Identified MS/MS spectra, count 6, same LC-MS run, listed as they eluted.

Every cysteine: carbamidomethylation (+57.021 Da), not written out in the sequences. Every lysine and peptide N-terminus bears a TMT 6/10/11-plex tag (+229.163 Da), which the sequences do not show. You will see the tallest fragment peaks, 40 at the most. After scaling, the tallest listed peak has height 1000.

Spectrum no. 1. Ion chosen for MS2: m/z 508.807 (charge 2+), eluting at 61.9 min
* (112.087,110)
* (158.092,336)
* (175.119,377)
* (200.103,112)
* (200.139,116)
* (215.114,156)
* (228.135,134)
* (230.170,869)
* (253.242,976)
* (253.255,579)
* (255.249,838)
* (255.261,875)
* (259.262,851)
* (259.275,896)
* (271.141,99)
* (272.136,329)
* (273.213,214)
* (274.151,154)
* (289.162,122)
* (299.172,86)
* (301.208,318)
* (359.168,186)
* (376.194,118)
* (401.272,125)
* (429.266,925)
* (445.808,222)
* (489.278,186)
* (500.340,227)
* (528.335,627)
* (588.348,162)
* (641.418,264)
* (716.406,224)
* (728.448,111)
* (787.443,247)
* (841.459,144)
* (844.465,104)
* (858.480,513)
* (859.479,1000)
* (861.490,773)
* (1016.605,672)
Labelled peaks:
175.12 y1 +R
289.16 y3 +GG
376.19 y4 +S
489.28 y5 +L
588.35 y6 +V
716.41 y7 +Q
301.21 b1 +A
429.27 b2 +Q
528.34 b3 +V
641.42 b4 +L
728.45 b5 +S
158.09 y1-NH3
215.11 y2-NH3
272.14 y3-NH3
359.17 y4-NH3
273.21 a1
401.27 a2
500.34 a3
1016.61 precursor
112.09 imm. R-NH3
230.17 cleaved tag
Shortlist:
1) AQVLSGGR [0.99]
Calculated monoisotopic mass: 1015.5977 Da; Protein: Succinate--CoA ligase [ADP-forming] subunit beta, mitochondrial (MGAL_10B061959, A0A8B6DSZ3); Neutral mass: 1015.599 Da

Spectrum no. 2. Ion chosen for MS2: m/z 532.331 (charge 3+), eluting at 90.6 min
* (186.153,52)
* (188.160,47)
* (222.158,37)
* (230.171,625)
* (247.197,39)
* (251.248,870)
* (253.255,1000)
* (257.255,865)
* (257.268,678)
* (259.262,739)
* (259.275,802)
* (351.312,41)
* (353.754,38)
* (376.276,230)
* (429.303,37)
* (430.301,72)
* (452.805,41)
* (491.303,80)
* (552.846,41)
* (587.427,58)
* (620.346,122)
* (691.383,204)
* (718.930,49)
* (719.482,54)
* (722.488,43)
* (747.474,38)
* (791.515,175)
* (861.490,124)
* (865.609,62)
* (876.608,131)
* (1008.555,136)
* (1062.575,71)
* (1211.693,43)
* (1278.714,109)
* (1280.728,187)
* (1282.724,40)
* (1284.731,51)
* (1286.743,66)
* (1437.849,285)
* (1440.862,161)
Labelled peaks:
376.28 y1 +K
491.30 y2 +D
620.35 y3 +E
691.38 y4 +A
861.49 y6 +GI
1008.56 y7 +F
587.43 b1 +K
791.52 b3 +FG
452.81 b4++ +I
552.85 b6++ +AE
230.17 cleaved tag
Shortlist:
1) KFGIAEDK [0.90]
Calculated monoisotopic mass: 1593.9699 Da; Protein: Elongation factor 2 (MGAL_10B026869, A0A8B6EYD8); Neutral mass: 1593.971 Da

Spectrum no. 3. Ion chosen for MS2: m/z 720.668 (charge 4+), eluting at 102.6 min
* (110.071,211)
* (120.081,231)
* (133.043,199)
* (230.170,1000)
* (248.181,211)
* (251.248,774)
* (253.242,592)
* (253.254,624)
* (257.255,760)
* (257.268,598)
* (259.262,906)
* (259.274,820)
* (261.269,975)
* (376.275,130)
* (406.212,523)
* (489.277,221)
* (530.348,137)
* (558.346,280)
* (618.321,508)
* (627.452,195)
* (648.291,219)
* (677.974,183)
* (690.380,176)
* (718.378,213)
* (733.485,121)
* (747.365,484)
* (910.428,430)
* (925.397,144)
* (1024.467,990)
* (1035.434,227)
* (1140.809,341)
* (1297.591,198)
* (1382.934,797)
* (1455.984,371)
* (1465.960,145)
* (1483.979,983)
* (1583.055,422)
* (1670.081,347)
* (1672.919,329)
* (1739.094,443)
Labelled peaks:
489.28 y4
618.32 y5 +E
747.37 y6 +E
910.43 y7 +Y
1024.47 y8 +N
1297.59 y11 +SSV
1140.81 b4
627.45 b5++ +L
1382.93 b6 +E
1483.98 b7 +T
1583.06 b8 +V
1670.08 b9 +S
1465.96 b7-H2O
733.49 b7-H2O++
1739.09 b10-H2O
1455.98 a7
230.17 cleaved tag
Shortlist:
1) KKPVLETVSSVNYEENTRV [0.99]
Calculated monoisotopic mass: 2878.6373 Da; Protein: Solute carrier family 23 (Nucleobase transporter), member 1/2 (MGAL_10B022812, A0A8B6EG67); Neutral mass: 2878.643 Da

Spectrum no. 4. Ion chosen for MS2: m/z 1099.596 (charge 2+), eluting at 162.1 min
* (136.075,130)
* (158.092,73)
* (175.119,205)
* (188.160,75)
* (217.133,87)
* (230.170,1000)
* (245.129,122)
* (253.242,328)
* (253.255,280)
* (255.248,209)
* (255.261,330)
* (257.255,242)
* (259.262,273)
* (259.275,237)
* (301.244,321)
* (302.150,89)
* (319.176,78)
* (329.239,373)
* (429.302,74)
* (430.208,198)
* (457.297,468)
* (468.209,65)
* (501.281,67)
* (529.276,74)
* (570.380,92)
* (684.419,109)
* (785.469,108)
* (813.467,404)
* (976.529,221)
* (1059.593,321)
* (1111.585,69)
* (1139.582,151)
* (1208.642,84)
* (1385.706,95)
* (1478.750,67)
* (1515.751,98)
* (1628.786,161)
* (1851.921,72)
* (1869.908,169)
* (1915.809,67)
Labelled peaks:
175.12 y1 +R
1059.59 y10
1385.71 y12 +YY
1628.79 y14 +NE
329.24 b1 +V
457.30 b2 +Q
570.38 b3 +I
684.42 b4 +N
813.47 b5 +E
976.53 b6 +Y
1139.58 b7 +Y
158.09 y1-NH3
1851.92 y16-H2O
301.24 a1
429.30 a2
785.47 a5
217.13 internal PF-CO
245.13 internal PF
302.15 internal PFG
430.21 internal PFGQ
529.28 internal PFGQV
136.08 imm. Y
230.17 cleaved tag
Shortlist:
1) VQINEYYPFGQVVASVR [0.99]
Calculated monoisotopic mass: 2197.1734 Da; Neutral mass: 2197.177 Da

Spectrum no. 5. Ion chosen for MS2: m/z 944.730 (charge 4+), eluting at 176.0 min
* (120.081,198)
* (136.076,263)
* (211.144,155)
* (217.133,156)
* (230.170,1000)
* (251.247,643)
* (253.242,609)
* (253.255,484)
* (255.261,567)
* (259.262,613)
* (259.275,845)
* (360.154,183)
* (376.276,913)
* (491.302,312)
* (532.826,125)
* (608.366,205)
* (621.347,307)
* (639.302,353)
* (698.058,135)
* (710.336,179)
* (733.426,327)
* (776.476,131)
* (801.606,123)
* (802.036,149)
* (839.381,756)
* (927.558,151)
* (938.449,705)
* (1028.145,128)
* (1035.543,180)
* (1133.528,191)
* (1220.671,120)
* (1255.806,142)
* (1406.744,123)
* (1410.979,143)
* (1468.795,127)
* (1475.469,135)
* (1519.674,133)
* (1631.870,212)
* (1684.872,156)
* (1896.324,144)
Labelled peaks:
376.28 y1 +K
608.37 y3 +TM
1035.54 y6 +YTY
639.30 b3 +MYD
710.34 b4 +A
839.38 b5 +E
938.45 b6 +V
360.15 internal PFD
120.08 imm. F
136.08 imm. Y
230.17 cleaved tag
Shortlist:
1) MYDAEVIPFDYQYGKYELGYTYTMK [0.90]
Calculated monoisotopic mass: 3774.8810 Da; Protein: Vitellogenin (MGAL_10B083961, A0A8B6F3S5); Neutral mass: 3774.891 Da

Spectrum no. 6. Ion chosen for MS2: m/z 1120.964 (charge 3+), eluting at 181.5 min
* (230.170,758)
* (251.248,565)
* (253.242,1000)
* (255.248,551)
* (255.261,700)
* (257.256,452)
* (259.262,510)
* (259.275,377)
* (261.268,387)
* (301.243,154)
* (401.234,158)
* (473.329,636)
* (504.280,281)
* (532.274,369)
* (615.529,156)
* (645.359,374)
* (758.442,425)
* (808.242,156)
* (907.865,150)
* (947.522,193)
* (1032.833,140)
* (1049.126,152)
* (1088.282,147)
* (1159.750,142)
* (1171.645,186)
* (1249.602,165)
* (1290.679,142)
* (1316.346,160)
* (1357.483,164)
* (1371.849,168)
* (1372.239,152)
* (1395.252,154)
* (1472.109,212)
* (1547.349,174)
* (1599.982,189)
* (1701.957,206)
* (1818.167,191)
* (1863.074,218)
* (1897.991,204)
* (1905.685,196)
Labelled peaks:
473.33 y2 +PK
401.23 b2 +GN
532.27 b3 +M
645.36 b4 +L
758.44 b5 +L
1049.13 b15++
504.28 a3
230.17 cleaved tag
Shortlist:
1) GNMLLSTPILEDIKIEYDVNGNPK [0.90]
Calculated monoisotopic mass: 3359.8619 Da; Protein: VWFD domain-containing protein (MGAL_10B092382A, A0A8B6HNF8); Neutral mass: 3359.870 Da

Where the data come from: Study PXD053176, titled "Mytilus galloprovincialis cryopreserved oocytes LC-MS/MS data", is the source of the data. Sample from Mytilus galloprovincialis. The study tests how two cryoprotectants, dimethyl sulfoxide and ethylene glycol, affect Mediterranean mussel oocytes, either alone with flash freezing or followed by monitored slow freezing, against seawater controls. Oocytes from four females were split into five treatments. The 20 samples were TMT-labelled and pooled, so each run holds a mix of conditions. Recorded for this sample: material: oocytes; multiplexed conditions: seawater control, DMSO 1.5 M, ethylene glycol 1.5 M, each cryoprotectant with flash freezing or monitored slow freezing; fraction: 6. Proteolysis was carried out with trypsin. Note that the instrument was LTQ Orbitrap Elite.